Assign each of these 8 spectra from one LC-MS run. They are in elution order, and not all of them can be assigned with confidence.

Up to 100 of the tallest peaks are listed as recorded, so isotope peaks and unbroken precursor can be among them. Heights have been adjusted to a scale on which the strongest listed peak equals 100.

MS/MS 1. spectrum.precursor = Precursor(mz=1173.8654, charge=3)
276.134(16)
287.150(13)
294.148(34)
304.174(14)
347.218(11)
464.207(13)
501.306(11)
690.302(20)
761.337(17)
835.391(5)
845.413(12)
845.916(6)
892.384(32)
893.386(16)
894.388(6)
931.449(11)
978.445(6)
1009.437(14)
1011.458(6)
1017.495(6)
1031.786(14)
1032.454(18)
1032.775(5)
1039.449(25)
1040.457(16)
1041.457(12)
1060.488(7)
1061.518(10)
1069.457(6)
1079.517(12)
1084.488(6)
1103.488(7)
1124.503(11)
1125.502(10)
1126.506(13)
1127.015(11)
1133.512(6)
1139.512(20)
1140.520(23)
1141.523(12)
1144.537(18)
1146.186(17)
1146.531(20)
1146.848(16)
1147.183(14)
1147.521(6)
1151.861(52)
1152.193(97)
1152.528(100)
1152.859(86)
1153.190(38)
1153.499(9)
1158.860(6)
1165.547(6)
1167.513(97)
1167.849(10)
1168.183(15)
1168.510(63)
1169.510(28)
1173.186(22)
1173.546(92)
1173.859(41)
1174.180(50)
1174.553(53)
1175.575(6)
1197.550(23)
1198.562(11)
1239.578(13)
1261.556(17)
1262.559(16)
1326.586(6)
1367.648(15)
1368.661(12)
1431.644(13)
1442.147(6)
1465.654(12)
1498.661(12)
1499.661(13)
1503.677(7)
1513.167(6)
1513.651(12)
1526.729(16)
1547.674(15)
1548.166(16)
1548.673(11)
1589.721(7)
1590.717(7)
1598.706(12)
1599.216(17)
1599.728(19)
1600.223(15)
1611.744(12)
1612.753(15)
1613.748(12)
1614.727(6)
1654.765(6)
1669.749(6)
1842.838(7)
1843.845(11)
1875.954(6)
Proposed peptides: none found

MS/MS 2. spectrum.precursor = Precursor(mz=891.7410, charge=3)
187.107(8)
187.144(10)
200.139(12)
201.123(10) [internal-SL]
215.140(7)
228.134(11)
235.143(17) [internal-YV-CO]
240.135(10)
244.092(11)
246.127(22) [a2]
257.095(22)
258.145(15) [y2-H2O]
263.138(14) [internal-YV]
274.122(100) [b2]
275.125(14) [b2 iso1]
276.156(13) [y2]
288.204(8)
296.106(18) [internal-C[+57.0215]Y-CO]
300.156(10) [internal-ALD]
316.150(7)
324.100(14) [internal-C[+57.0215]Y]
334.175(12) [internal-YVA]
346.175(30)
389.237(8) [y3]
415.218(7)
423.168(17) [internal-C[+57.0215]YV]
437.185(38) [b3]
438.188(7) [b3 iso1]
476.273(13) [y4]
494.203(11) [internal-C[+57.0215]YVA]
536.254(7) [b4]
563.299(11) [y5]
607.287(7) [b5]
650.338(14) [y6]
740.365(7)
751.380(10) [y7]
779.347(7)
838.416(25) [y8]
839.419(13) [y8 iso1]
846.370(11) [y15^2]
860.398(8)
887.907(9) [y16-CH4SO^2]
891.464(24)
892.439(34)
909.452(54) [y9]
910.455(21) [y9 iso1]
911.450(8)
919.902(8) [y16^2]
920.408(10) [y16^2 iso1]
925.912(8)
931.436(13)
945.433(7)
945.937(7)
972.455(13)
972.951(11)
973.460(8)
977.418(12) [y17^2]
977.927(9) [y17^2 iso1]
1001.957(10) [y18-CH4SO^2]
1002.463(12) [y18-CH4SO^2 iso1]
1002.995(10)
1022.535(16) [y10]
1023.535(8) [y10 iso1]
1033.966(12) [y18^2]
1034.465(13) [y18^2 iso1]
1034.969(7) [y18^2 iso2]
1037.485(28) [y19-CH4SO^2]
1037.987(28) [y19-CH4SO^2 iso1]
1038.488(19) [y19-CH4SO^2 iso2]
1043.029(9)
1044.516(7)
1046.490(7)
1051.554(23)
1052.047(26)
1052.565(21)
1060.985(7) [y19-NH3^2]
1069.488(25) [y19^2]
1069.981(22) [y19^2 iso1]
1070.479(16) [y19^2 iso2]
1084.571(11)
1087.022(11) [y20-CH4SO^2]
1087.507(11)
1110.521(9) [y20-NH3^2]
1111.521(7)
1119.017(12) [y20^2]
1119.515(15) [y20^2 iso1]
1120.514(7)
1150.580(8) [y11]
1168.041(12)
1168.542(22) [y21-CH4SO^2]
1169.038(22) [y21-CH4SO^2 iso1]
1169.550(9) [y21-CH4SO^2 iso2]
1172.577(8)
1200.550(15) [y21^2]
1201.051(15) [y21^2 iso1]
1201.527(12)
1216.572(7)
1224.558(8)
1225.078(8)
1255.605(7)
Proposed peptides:
#1 LC[+57.0215]YVALDFDQEM[+15.9949]QIASTSSSLEK plus a sodium ion in place of a proton (+21.982 Da), site not determined (90%)

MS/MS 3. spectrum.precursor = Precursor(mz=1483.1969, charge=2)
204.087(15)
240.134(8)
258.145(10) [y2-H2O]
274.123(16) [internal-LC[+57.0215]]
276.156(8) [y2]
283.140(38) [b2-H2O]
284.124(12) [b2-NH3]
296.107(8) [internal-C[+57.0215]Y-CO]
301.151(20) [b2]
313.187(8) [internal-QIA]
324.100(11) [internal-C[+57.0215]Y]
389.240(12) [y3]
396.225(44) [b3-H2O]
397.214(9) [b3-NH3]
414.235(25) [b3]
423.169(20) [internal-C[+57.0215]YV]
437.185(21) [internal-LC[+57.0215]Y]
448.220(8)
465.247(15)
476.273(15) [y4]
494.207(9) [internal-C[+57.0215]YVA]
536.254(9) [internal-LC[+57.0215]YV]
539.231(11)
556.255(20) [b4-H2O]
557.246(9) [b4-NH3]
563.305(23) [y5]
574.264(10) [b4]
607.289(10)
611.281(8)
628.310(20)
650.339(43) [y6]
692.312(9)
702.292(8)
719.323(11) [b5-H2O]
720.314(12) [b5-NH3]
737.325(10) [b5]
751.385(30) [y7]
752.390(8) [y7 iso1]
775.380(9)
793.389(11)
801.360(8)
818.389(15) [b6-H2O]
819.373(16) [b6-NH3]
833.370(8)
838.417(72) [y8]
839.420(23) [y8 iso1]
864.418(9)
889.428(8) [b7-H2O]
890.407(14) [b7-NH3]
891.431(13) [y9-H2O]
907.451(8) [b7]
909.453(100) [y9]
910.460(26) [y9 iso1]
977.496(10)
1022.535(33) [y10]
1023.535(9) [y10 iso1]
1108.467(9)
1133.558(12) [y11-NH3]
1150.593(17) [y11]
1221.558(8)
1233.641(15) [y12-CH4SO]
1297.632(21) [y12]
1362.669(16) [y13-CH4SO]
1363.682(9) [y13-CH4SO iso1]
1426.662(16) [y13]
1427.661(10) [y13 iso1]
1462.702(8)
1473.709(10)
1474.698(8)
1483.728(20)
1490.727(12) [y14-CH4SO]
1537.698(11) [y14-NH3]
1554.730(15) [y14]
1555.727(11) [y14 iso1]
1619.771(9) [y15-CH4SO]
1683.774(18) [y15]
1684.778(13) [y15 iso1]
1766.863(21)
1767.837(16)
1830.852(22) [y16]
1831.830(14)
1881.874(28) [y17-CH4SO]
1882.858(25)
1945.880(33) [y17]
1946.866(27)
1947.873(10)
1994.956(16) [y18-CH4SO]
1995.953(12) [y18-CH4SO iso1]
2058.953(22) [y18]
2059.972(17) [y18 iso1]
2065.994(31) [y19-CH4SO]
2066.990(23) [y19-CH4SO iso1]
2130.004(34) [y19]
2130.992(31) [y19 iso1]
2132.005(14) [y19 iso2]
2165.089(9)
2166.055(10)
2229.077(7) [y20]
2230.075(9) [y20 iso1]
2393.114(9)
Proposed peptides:
#1 EK[+43.0058]LC[+57.0215]YVALDFEQEM[+15.9949]QIASTSSSLEK (90%)
Modifications: carbamylation on K2, carbamidomethylation on C4 and oxidation on M14

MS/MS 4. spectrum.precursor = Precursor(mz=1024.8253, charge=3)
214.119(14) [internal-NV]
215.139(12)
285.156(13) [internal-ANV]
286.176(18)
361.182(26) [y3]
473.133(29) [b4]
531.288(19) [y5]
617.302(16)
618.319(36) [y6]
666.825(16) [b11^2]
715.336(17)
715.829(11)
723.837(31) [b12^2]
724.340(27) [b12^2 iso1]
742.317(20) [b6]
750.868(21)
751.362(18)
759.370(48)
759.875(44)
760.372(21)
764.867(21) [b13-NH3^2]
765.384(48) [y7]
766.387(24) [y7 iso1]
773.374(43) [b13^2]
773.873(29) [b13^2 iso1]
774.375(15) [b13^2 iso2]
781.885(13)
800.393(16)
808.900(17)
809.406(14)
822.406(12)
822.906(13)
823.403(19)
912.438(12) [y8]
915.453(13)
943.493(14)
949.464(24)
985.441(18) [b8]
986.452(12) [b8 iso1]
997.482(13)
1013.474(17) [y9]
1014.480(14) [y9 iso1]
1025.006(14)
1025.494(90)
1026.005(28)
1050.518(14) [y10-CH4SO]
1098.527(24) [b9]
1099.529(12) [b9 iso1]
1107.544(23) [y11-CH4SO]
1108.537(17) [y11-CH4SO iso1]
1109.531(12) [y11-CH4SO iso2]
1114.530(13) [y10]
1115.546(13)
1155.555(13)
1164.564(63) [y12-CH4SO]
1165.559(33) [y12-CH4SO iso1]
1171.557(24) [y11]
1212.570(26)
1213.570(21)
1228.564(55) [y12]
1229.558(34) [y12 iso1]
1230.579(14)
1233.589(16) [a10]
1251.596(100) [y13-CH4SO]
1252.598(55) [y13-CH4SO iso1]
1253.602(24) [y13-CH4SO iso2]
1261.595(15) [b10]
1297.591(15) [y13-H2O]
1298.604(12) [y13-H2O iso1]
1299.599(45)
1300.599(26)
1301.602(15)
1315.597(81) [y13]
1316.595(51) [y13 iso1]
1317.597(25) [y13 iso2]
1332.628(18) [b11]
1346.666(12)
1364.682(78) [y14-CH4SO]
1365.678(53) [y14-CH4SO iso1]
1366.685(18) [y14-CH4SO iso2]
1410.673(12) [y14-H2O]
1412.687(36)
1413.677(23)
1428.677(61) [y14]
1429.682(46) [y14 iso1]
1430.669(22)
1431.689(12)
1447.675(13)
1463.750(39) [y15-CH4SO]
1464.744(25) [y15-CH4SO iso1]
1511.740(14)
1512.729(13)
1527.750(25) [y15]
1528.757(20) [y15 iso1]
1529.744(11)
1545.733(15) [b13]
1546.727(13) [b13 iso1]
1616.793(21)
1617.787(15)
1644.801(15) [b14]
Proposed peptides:
#1 C[+39.9949]DVDIRKDLYANVVLSGGTTM[+15.9949]FSGIADR (70%)
#2 something else (30%)

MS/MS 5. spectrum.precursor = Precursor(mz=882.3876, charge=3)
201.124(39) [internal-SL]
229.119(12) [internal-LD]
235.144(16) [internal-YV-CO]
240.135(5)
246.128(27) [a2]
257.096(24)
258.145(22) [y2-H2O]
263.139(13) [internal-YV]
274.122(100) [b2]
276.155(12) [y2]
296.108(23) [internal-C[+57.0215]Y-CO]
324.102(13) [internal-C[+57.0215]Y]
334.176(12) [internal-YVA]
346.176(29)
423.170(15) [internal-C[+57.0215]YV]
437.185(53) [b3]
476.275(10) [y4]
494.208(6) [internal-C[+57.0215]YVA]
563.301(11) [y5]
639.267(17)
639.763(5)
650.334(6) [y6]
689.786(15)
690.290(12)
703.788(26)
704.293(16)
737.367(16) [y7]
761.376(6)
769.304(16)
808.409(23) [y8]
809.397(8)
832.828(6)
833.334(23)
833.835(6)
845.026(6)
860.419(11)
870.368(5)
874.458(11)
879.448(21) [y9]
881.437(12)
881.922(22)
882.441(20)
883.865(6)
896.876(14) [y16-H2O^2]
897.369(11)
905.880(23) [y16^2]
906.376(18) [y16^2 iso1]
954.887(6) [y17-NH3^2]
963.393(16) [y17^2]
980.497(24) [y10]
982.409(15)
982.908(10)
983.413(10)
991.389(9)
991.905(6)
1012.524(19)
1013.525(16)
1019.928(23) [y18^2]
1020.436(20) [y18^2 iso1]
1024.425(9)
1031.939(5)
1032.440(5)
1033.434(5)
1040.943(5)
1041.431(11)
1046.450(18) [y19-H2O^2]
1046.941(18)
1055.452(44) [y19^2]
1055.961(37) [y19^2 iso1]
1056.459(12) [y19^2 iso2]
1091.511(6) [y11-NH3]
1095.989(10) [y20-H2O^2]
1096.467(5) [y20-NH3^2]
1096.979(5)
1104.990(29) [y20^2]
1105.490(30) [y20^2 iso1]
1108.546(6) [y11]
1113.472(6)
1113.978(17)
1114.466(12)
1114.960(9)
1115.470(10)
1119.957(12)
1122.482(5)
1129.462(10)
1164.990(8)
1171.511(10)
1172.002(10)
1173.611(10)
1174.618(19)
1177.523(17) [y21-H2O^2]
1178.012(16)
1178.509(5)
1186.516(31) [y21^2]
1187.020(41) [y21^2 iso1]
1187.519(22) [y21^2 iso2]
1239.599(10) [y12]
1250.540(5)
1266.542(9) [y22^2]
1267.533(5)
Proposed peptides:
#1 LC[+57.0215]YVALDFEQEMQTAASSSSLEK and a calcium ion in place of two protons (+37.947 Da), position not fixed by the fragments (90%)

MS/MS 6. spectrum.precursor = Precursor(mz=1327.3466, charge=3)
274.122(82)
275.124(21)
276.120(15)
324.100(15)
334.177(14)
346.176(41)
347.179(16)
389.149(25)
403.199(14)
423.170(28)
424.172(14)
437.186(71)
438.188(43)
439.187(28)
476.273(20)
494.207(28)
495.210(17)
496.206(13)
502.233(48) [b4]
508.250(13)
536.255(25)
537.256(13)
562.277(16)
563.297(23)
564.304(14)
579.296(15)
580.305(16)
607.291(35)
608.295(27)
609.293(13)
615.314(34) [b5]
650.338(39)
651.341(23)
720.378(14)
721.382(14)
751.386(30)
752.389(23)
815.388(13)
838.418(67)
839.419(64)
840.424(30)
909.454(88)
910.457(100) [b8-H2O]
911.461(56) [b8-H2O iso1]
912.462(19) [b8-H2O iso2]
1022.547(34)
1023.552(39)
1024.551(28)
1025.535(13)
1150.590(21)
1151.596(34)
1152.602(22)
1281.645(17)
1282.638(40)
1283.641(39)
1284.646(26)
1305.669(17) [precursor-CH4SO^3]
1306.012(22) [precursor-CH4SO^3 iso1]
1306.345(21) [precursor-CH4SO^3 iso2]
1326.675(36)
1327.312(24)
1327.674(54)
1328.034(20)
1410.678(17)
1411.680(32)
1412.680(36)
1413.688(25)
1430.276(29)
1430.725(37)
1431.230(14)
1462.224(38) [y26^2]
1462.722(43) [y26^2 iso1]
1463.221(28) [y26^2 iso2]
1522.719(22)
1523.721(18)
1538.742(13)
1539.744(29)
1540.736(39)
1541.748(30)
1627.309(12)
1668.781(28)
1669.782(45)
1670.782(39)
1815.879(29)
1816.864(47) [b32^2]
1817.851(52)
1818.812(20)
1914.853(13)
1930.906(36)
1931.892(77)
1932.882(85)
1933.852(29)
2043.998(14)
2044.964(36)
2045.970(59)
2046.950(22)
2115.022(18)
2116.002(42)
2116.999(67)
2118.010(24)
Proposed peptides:
#1 IIC[+57.0215]DLIEAKPLGIISVLDEEC[+57.0215]LRPGDTTDM[+15.9949]TFLSK at M+1 (60%)
#2 something else (40%)

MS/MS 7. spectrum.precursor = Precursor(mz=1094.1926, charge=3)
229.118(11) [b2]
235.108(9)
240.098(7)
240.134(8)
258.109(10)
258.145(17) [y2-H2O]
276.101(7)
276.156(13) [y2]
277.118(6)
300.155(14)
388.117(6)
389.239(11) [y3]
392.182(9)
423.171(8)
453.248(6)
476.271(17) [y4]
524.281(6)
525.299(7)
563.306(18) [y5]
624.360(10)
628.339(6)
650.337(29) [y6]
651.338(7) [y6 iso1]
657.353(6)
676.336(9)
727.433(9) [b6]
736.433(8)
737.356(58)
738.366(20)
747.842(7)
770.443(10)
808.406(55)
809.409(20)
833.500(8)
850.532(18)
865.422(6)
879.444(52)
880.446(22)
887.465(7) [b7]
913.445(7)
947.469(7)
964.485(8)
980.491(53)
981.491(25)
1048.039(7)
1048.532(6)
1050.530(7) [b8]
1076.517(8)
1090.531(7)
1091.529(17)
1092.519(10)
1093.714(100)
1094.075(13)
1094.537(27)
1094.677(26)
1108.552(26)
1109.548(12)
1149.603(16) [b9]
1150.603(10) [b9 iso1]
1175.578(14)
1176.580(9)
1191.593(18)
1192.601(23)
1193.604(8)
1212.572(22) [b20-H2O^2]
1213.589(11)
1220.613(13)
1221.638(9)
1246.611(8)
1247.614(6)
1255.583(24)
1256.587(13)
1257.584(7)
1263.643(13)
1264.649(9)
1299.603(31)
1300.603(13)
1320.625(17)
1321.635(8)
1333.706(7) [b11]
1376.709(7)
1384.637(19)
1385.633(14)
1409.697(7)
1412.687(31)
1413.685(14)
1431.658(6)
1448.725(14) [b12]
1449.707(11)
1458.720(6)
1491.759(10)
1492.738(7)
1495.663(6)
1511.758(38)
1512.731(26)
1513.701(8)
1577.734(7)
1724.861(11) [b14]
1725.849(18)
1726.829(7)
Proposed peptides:
#1 DIKEKLC[+57.0215]YVALDFEQEM[+15.9949]Q[+0.9840]IASTSSSLEK at M+1 (35%)
#2 DIKEKLC[+57.0215]YVALDFEQ[+0.9840]EM[+15.9949]QIASTSSSLEK at M+1 (35%)
#3 DIKEKLC[+57.0215]YVALDFEQEM[+15.9949]QIASTSSSLEK at M+2 (20%)
The extra dalton could be deamidation or an isotope peak.

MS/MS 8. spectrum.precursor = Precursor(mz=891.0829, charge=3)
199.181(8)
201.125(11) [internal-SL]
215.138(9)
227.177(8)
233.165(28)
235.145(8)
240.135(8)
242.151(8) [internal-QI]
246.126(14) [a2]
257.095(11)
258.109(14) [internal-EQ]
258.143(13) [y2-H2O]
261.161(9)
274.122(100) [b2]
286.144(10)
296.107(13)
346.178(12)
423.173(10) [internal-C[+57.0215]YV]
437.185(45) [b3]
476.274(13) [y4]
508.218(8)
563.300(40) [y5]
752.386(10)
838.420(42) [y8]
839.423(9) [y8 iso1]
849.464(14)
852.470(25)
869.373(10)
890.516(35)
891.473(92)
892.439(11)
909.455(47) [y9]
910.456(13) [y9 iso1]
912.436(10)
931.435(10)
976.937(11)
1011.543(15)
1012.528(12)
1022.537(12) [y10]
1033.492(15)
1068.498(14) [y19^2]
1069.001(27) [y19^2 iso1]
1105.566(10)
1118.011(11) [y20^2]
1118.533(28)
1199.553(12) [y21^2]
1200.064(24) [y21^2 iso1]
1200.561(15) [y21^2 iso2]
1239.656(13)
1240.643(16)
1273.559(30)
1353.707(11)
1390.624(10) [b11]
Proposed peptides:
#1 LC[+57.0215]YVALDFEQEMQIASTSSSLEK, carrying a sodium ion in place of a proton (+21.982 Da) at an undetermined site (40%)
#2 something else (60%)

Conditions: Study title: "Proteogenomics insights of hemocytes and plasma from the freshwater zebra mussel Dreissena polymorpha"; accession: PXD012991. The sample was prepared from Dreissena polymorpha. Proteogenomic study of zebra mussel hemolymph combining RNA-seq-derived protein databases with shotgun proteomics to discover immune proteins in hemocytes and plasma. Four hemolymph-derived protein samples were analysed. Proteins were cut into peptides with trypsin. MS instrument: Q Exactive.